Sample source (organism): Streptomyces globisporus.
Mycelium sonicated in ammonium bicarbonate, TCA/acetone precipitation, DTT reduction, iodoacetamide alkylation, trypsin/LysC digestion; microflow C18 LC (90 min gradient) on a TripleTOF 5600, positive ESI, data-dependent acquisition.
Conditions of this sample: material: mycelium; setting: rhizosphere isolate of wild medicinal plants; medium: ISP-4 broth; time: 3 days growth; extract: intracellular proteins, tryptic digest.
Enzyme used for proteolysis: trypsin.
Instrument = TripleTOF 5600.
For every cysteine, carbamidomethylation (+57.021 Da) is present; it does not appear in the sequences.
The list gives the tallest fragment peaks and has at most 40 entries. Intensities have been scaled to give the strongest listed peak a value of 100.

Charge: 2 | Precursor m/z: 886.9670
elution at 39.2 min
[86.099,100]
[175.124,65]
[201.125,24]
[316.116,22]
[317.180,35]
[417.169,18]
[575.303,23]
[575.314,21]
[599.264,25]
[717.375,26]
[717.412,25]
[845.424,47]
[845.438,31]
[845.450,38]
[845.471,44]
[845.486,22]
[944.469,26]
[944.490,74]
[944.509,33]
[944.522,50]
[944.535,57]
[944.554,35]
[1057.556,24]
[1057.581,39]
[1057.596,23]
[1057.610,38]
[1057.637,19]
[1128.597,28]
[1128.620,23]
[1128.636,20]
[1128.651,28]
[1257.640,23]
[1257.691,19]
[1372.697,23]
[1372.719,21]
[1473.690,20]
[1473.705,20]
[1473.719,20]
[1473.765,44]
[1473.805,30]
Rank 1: VSITDEALVQAATLADR
Assignment confidence: 0.99
Monoisotopic mass: 1771.9316 Da; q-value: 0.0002
Marked peaks:
86.10,immonium L/I
944.52,y9+
1473.77,y14+
845.45,y8+
717.38,y7+
1057.60,y10+
1372.70,y13+
316.12,DEA internal
575.31,y5+
1128.64,y11+
1257.69,y12+